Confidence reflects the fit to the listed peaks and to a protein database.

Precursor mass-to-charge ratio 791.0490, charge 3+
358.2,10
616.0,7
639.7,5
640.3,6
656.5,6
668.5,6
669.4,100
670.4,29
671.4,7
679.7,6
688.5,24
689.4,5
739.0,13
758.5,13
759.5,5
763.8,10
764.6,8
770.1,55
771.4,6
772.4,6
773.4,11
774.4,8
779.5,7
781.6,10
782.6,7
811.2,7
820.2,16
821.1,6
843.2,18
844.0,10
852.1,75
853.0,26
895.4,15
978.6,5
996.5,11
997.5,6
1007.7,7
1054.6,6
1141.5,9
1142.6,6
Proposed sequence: (+229.16)-QPVDPETPHSSQQQFM(+15.99)NR
Confidence: fairly confident
Alternatives: n/a
PTMs: a TMT 6/10/11-plex tag on the N-terminus and oxidation on M16 | Formula: C97[13C]4H156N29[15N]O34S | Precursor error: +1.1 ppm | Share of listed intensity explained: 53% | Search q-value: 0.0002 | Neutral mass: 2370.125 Da
Fragment ions: 1141.5 is y9 | 688.5 is y11^2 | 739.0 is y12^2 | 852.1 is y14^2 | 1007.7 is y17^2 | 358.2 is b1 | 669.4 is b4 | 996.5 is b7 | 616.0 is b9^2 | 978.6 is b7-18 | 895.4 is b6 or b14^2 | 670.4 is b4 13C | 997.5 is b7 13C | 1142.6 is y9 13C

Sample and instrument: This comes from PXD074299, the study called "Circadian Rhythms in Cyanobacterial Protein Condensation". The sample was sourced from Synechococcus elongatus PCC 7942 = FACHB-805. Recorded for this sample: strain: PCC 7942; time: dawn; extract: soluble supernatant fraction. Proteins were subjected to digestion with trypsin. Acquired on Orbitrap Fusion Lumos with CID. Fragment tolerance: 0.5 m/z.